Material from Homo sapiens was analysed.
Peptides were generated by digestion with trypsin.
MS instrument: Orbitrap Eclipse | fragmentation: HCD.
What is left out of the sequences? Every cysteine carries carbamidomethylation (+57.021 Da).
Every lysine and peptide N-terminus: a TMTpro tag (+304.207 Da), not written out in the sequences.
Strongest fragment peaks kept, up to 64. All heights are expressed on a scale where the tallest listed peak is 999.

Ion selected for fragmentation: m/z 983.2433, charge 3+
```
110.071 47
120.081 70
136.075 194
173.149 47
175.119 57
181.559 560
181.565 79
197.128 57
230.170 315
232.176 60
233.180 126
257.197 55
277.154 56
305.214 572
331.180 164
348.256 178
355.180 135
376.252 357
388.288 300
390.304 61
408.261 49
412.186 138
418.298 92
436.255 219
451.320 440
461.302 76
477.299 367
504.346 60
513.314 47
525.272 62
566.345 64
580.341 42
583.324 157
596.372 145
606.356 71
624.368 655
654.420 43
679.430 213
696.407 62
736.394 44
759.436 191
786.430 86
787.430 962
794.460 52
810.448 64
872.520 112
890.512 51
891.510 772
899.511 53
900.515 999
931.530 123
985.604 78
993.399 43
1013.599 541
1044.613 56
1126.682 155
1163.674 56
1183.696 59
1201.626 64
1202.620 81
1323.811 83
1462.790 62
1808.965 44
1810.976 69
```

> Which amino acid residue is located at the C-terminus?
It is lysine (K).

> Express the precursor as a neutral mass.
Neutral mass = 3 × (m/z − 1.00728) = 2946.708 Da.

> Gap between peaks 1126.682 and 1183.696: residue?
The gap equals 57.014 and corresponds to glycine (G), which has a residue mass of 57.021.

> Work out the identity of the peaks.
451.320 y1 +K
566.345 y2 +D
679.430 y3 +L
794.460 y4 +D
891.510 y5 +P
1323.811 y6 +K
376.252 b1 +A
477.299 b2 +T
624.368 b3 +F
787.430 b4 +Y
900.515 b5 +L
1013.599 b6 +L
1126.682 b7 +I
1183.696 b8 +G
606.356 b3-H2O
348.256 a1
596.372 a3
759.436 a4
872.520 a5
985.604 a6
277.154 internal YL
412.186 internal TFY
504.346 internal AK
525.272 internal TFYL
120.081 imm. F
136.075 imm. Y
305.214 intact tag

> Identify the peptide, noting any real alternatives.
{"ATFYLLIGNANAAKPDLDK": "almost certain, 99%"}